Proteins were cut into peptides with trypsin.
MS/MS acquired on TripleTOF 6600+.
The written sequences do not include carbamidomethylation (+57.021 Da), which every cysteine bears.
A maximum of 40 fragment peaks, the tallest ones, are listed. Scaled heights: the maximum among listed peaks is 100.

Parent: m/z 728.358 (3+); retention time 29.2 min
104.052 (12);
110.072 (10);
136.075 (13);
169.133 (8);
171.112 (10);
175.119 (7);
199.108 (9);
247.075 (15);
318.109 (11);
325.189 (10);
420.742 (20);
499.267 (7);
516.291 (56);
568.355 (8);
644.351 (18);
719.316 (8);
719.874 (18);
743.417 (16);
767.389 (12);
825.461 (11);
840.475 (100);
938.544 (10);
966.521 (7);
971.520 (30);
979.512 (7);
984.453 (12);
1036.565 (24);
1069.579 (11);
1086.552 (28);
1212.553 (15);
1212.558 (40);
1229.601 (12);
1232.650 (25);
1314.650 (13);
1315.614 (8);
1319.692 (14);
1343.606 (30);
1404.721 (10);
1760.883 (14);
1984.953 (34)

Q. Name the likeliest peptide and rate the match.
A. TPSFEGLHDIDMPVQPPFR (99%)

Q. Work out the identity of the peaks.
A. Imm-M 104.052 | Imm-H 110.072 | a2 171.112 | y1 175.119 | b2 199.108 | internal DM 247.075 | internal PVQ 325.189 | y7++ 420.742 | y4-NH3 499.267 | y4 516.291 | y5 644.351 | y6 743.417 | y7 840.475 | y8 971.520 | b9 984.453 | y9 1086.552 | b11 1212.553 | y11 1314.650 | b12 1343.606 | y17 1984.953

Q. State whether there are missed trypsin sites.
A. The peptide contains none.

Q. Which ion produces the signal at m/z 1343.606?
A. mz=1343.606; ion=b12; description=the first 12 residues (TPSFEGLHDIDM), charge 1+